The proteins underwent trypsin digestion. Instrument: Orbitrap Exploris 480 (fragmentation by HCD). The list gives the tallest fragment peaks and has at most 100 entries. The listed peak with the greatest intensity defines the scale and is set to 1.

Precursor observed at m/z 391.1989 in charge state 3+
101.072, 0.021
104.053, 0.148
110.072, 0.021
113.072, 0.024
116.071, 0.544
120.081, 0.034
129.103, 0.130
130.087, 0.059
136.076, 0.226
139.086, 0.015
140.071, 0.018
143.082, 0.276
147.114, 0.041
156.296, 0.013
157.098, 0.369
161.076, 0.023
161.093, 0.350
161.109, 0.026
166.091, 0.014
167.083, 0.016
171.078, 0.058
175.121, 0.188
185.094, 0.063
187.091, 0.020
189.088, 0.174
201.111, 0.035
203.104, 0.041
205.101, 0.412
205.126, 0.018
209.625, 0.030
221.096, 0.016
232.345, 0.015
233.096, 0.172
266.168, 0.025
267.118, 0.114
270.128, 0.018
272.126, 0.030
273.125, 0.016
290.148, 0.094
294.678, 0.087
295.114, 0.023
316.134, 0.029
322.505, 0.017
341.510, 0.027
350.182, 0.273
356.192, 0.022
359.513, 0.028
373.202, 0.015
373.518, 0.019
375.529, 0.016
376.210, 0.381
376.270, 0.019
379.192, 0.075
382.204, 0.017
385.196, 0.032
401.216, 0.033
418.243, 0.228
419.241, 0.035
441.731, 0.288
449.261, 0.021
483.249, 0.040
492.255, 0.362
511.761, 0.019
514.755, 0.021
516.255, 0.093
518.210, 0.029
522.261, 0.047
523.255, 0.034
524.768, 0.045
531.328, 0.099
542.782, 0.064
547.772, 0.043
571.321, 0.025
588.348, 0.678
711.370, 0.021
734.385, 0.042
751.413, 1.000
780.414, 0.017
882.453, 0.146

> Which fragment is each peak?
y1 +R: 175.12
y2 +D: 290.15
y3 +K: 418.24
y3^2: 209.63
y4 +L: 531.33
y4^2: 266.17
y5 +G: 588.35
y5^2: 294.68
y6 +Y: 751.41
y6^2: 376.21
y8^2 +TM: 492.26
y9^2 +T: 542.78
b2 +ST: 189.09
y3-17: 401.22
y3-17^2: 201.11
y5-17: 571.32
y6-17: 734.39
y8-18^2: 483.25
b2-18: 171.08
b3-18: 272.13
a2: 161.09
precursor-18^3: 385.20
TT-18 internal: 185.09
TT internal: 203.10
TM-28 internal: 205.10
TM internal: 233.10
MY-28 internal: 267.12
MY internal: 295.11
immonium M: 104.05
immonium Y: 136.08

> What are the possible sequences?
- STTMYGLKDR	99%

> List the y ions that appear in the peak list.
y1, y2, y3, y4, y5, y6, y8 and y9.

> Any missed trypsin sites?
1 left uncut: after K8.

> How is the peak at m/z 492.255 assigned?
The m/z 492.255 peak is y8^2, meaning the last 8 residues (TMYGLKDR), charge 2+.

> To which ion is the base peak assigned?
m/z 751.413 is labelled y6, which refers to the last 6 residues (YGLKDR), charge 1+.